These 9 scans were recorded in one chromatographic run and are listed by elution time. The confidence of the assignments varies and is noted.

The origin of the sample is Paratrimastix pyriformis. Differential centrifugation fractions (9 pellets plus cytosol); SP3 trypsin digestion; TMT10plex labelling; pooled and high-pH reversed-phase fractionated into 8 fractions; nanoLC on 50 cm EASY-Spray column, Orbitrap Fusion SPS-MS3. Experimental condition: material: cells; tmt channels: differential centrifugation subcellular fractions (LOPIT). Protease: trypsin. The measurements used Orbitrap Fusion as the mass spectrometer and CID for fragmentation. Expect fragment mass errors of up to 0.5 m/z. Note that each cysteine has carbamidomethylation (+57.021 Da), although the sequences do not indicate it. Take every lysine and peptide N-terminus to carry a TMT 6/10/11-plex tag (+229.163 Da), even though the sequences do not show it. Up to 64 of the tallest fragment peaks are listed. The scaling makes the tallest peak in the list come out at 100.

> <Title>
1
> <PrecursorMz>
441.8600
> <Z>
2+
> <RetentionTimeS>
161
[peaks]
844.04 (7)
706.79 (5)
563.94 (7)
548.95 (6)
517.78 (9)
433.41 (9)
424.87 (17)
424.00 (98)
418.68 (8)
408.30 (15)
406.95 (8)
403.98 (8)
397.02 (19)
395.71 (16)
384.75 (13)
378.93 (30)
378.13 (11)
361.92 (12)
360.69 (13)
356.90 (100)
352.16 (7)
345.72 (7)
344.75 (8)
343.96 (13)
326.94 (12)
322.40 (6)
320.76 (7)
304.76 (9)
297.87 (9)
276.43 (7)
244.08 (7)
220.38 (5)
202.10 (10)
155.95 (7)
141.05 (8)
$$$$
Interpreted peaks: no ion series assigned
Rank 1: unknown

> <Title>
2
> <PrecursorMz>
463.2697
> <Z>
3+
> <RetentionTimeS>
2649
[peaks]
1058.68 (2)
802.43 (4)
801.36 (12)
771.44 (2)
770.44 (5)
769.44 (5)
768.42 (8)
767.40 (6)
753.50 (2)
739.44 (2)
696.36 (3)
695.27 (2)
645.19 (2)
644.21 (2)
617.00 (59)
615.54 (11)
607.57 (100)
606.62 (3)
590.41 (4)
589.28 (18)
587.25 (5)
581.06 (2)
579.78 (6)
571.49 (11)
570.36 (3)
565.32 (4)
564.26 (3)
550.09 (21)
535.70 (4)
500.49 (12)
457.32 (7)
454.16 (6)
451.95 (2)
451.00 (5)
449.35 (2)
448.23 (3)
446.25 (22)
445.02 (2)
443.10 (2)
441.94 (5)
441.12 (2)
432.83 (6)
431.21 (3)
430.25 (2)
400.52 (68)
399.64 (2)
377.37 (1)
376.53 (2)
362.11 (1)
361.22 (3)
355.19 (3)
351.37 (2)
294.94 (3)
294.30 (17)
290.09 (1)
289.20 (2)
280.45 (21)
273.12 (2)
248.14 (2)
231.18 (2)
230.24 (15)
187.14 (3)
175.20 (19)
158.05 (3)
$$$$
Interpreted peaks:
| m/z | ion |
|---|---|
| 607.57 | b7++ |
| 400.52 | b3++ |
| 550.09 | b6++ |
| 175.20 | y1 |
| 589.28 | y5 |
| 294.30 | b1++ |
| 801.36 | y7 |
| 500.49 | b5++ |
| 802.43 | y7 iso1 |
| 590.41 | y5 iso1 |
| 158.05 | y1-NH3 |
| 273.12 | y2-NH3 |
Rank 1: KPDEAVDR - 85%
Formula: C54[13C]8H104N14[15N]2O19
Calculated monoisotopic mass: 1386.7873 Da

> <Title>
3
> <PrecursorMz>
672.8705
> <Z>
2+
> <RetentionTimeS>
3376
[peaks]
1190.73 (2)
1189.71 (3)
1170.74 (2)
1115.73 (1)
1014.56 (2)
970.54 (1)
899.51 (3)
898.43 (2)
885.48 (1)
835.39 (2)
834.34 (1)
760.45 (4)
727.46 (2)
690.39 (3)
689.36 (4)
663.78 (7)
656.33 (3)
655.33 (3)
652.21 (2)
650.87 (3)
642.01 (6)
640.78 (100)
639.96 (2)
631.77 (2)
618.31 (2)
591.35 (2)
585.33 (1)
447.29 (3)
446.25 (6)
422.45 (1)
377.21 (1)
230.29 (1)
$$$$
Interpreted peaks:
| m/z | ion |
|---|---|
| 663.78 | parent-H2O++ |
| 760.45 | b6 |
| 689.36 | b5 |
| 656.33 | y6 |
| 727.46 | y7 |
| 1170.74 | b10 |
| 618.31 | b4 |
| 970.54 | b8 |
Rank 1: TGTEAAPLAER - 90%
Formula: C54[13C]4H98N15[15N]O20
Calculated monoisotopic mass: 1343.7248 Da

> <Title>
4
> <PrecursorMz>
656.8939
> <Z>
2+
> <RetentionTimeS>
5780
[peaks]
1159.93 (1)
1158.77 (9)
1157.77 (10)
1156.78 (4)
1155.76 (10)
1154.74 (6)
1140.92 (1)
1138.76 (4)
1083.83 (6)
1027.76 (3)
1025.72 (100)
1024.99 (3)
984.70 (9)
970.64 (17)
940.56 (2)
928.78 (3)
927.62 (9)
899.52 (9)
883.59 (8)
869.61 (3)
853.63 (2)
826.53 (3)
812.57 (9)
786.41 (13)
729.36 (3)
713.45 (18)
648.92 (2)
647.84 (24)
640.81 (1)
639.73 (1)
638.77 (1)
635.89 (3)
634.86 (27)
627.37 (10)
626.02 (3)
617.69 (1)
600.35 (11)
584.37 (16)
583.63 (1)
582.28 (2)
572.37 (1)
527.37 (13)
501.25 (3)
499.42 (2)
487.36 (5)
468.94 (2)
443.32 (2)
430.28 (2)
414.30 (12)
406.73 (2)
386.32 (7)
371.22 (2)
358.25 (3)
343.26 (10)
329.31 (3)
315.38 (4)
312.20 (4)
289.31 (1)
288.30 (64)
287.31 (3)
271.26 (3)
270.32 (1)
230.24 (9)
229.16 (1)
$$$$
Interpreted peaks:
| m/z | ion |
|---|---|
| 1025.72 | b9 |
| 288.30 | y2 |
| 647.84 | parent-H2O++ |
| 970.64 | y10 |
| 584.37 | b4 |
| 786.41 | y8 |
| 527.37 | b3 |
| 414.30 | b2 |
| 343.26 | b1 |
| 899.52 | y9 |
| 386.32 | a2 |
| 1138.76 | b10 |
| 315.38 | a1 |
| 271.26 | y2-NH3 |
| 729.36 | y7 |
| 499.42 | a3 |
Rank 1: LALGAPTGDLR - 98%
Formula: C55[13C]4H102N15[15N]O17
Calculated monoisotopic mass: 1311.7713 Da

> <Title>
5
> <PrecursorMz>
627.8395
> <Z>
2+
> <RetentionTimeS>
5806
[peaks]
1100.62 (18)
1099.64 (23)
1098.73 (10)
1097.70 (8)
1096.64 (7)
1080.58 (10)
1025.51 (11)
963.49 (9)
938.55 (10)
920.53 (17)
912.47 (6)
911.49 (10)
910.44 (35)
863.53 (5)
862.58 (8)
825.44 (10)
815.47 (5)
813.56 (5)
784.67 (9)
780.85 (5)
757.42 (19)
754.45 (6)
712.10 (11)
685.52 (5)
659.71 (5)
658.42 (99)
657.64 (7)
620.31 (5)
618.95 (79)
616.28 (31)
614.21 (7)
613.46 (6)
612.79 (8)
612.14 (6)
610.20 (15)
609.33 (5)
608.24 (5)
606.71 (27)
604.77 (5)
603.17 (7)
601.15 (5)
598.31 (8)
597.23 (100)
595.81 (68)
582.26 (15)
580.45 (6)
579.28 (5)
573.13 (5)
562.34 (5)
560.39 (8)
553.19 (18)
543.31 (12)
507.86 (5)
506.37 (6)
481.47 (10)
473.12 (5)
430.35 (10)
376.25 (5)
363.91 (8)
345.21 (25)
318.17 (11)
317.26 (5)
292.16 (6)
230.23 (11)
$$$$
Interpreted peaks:
| m/z | ion |
|---|---|
| 597.23 | y4 |
| 658.42 | b4 |
| 618.95 | parent-H2O++ |
| 757.42 | b5 |
| 920.53 | b6 |
| 543.31 | b3 |
| 712.10 | y5 |
| 318.17 | y2-NH3 |
| 430.35 | b2 |
| 1080.58 | b7 |
| 825.44 | y6 |
| 938.55 | y7 |
| 598.31 | y4 iso1 |
| 579.28 | y4-H2O |
Rank 1: SLLDVYCR - 98%
Formula: C52[13C]4H92N13[15N]O16S
Calculated monoisotopic mass: 1253.6641 Da

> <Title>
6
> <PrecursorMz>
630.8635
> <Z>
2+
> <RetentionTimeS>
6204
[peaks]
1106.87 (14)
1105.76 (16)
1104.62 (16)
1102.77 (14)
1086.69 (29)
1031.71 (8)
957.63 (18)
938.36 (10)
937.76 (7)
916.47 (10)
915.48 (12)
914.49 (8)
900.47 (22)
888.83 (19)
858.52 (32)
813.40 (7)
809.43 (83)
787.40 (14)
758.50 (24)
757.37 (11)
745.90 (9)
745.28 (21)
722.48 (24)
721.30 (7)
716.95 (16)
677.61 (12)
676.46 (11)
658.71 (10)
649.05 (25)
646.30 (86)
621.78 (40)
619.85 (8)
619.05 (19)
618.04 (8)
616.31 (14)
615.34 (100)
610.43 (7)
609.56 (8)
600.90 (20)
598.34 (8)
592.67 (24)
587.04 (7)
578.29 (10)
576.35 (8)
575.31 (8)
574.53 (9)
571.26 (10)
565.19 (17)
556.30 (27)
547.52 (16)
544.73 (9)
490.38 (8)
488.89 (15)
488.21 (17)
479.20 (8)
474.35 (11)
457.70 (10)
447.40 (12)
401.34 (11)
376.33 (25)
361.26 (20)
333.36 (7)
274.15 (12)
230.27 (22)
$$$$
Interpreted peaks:
| m/z | ion |
|---|---|
| 615.34 | y5 |
| 646.30 | b4 |
| 621.78 | parent-H2O++ |
| 858.52 | b6 |
| 1086.69 | b8 |
| 900.47 | y8 |
| 745.28 | b5 |
| 361.26 | b1 |
| 957.63 | b7 |
| 616.31 | y5 iso1 |
| 787.40 | y7 |
| 474.35 | b2 |
| 598.34 | y5-NH3 |
| 333.36 | a1 |
Rank 1: MIGDVLVER - 95%
Formula: C52[13C]4H98N13[15N]O16S
Calculated monoisotopic mass: 1259.7110 Da

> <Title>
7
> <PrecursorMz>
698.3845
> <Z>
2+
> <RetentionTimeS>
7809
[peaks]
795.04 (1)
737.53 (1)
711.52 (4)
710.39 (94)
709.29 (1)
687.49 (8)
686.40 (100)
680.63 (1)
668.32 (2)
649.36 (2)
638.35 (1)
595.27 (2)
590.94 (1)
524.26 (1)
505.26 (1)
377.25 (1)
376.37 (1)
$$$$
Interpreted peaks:
| m/z | ion |
|---|---|
| 686.40 | y6 |
| 710.39 | b4 |
| 687.49 | y6 iso1 |
| 711.52 | b4 iso1 |
| 668.32 | y6-H2O |
Rank 1: FFADPPGFLR - 85%
Formula: C66[13C]4H99N14[15N]O15
Calculated monoisotopic mass: 1394.7550 Da

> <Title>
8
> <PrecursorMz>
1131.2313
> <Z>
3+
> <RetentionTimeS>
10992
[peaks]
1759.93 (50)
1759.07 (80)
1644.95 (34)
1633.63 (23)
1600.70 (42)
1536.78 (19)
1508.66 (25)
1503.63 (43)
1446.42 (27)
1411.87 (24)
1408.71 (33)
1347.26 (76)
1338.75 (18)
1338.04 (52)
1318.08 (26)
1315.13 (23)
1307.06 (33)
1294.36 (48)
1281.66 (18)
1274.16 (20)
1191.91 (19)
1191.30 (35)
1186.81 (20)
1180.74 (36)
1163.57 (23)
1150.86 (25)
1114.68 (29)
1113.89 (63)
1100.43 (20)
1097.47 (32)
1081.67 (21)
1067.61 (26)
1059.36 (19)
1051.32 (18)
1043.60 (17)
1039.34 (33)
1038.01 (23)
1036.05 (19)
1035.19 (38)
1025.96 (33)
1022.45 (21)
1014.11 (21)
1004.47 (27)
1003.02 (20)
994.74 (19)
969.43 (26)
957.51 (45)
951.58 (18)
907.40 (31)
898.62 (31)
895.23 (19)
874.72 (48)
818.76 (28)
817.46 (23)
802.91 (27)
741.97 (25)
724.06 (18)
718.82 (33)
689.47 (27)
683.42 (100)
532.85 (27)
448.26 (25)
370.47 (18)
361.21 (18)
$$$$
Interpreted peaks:
| m/z | ion |
|---|---|
| 1759.07 | b14 |
| 1759.93 | b14 iso1 |
| 1294.36 | y10 |
| 874.72 | y14++ |
| 1180.74 | b9 |
| 1644.95 | b13 |
| 1408.71 | b23++ |
| 689.47 | y5 |
| 448.26 | y3 |
| 1633.63 | y13 |
| 817.46 | y6 |
| 1081.67 | b8 |
| 1536.78 | y12 |
| 361.21 | y2 |
| 951.58 | b7-NH3 |
Rank 1: QVVALLDLVDDYANPIECSDDQLQSWR - 90%
Formula: C145[13C]4H232N37[15N]O50S
Calculated monoisotopic mass: 3390.6605 Da

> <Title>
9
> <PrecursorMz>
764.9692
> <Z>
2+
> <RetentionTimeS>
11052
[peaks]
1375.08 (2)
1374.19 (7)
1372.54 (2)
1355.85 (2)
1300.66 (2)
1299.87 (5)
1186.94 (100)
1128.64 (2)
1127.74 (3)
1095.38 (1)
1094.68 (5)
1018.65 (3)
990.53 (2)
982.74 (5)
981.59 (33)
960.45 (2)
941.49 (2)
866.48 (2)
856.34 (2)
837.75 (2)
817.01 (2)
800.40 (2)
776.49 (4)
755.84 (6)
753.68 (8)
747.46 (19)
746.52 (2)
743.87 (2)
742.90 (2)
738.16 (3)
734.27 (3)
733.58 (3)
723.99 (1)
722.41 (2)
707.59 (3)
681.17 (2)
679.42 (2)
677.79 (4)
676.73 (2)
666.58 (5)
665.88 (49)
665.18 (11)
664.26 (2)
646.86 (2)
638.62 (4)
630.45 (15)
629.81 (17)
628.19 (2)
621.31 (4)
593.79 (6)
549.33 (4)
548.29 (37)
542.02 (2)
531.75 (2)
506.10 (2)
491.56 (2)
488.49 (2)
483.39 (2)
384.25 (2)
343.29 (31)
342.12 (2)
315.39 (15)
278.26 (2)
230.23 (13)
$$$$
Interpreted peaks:
| m/z | ion |
|---|---|
| 1186.94 | y10 |
| 548.29 | y4 |
| 981.59 | b7 |
| 343.29 | b1 |
| 315.39 | a1 |
| 753.68 | b5 |
| 593.79 | y10++ |
| 1094.68 | b8 |
| 982.74 | b7 iso1 |
| 776.49 | y6 |
| 549.33 | y4 iso1 |
| 1018.65 | y8 |
Rank 1: LPAEILDIIFR - 70%